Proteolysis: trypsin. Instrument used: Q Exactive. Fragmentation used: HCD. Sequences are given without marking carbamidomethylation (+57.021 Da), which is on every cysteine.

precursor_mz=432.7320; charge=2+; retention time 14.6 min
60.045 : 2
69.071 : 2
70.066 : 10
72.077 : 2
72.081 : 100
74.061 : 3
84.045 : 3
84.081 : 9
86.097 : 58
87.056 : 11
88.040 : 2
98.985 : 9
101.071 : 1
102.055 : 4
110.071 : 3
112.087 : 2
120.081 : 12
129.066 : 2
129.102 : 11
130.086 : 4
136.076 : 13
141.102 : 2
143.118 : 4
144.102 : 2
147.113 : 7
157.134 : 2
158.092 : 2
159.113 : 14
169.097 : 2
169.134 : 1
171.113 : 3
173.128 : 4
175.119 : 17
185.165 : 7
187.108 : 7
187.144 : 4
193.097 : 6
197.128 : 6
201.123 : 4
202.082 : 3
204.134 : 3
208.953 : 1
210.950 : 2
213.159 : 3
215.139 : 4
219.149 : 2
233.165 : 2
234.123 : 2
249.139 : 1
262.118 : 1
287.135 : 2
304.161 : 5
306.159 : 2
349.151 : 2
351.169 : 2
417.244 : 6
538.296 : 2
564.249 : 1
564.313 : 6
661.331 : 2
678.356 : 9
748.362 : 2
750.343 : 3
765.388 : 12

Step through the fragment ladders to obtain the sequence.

The neutral mass of the precursor (m/z 432.7320, 2+) is 863.449 Da.

We read the y series from the C-terminus, starting from water plus a proton (19.018):
y1 175.119: +156.101 = R
y2 304.161: +129.042 = E
y3 417.244: +113.083 = L/I
y4 564.313: +147.069 = F
y5 678.356: +114.043 = N
y6 765.388: +87.032 = S
Last y ion to whole peptide (MH+): 99.07 = V

The matched peptide reads VSNFIER and has a calculated mass of 863.450 Da. The masses do not tell L from I, so that choice is not read from the ladders.

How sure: 99%
Matched peaks: 175.119 is y1, 304.161 is y2, 417.244 is y3, 564.313 is y4, 678.356 is y5, 765.388 is y6, 187.108 is b2, 158.092 is y1-NH3, 287.135 is y2-NH3, 661.331 is y5-NH3, 748.362 is y6-NH3, 169.097 is b2-H2O, 159.113 is a2, 202.082 is internal SN, 234.123 is internal NF-CO, 262.118 is internal NF, 349.151 is internal SNF, 60.045 is imm(S), 72.081 is imm(V), 84.045 is imm(E-H2O), 86.097 is imm(L/I), 87.056 is imm(N), 102.055 is imm(E), 112.087 is imm(R-NH3), 120.081 is imm(F)